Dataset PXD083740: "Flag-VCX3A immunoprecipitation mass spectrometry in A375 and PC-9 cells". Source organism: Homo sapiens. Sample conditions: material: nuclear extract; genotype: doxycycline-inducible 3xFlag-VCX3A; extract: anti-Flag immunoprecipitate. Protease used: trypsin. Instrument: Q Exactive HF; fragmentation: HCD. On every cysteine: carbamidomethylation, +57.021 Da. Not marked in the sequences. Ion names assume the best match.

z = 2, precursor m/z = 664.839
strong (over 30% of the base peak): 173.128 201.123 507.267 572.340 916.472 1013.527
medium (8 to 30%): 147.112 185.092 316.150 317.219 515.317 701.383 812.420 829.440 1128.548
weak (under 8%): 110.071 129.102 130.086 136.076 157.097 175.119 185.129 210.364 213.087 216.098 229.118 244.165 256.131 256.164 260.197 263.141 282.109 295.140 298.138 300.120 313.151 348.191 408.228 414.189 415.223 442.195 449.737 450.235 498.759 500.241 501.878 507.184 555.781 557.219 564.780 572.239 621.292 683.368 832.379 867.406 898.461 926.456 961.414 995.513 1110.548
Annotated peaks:
y1-H2O 129.102
y1-NH3 130.086
y1 147.112
PS-CO internal 157.097
a2 173.128
PS internal 185.092
b2 201.123
DP internal 213.087
SQ internal 216.098
LD internal 229.118
GPT internal 256.131
y2 260.197
DPS-H2O internal 282.109
PSQ-H2O internal 295.140
b3-H2O 298.138
DPS internal 300.120
PSQ internal 313.151
b3 316.150
y3 317.219
y8++ 415.223
PSQE internal 442.195
y9-H2O++ 449.737
y10++ 507.267
y5 515.317
y11++ 564.780
y6 572.340
y7-H2O 683.368
y7 701.383
y8-NH3 812.420
y8 829.440
y9-H2O 898.461
y9 916.472
y10-H2O 995.513
y10 1013.527
y11-H2O 1110.548
y11 1128.548
Top hit: SLDPSQEGPTGLK
Conf.: 0.99
Not ruled out: none
Mods: none | Calculated monoisotopic mass: 1327.6620 Da | Explained intensity: 90% | Bond coverage: 10 of 12 | Protein match: Sequestosome-1 (SQSTM1, Q13501) | Position in protein: 366-378 | Organism: Homo sapiens | Cleavage: one end was not made by the enzyme | Residues the ladder does not order: S1-L2, P9-T10